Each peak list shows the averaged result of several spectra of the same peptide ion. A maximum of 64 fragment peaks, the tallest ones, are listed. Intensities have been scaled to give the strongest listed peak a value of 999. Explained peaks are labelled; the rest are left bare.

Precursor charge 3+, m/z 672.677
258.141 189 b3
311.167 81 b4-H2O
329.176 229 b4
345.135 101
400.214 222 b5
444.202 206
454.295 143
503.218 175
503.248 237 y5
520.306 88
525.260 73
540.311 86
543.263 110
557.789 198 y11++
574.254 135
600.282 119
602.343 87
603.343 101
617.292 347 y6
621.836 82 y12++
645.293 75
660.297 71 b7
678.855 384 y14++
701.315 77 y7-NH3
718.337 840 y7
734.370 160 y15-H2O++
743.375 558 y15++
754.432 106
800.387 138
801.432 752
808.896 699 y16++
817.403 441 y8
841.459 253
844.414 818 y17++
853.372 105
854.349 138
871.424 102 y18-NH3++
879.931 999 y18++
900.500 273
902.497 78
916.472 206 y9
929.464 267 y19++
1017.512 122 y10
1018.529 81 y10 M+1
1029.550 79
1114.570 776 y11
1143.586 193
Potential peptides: {"SAVAAMEGGKPTVVTNAEGAR": 0.99}
PTMs: none
Formula: C83H142N26O30S
Theoretical neutral mass: 2015.0106 Da
Cleavages seen: 14 of 20

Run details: The sample was taken from Zea mays. Ion dissociation was performed by CID.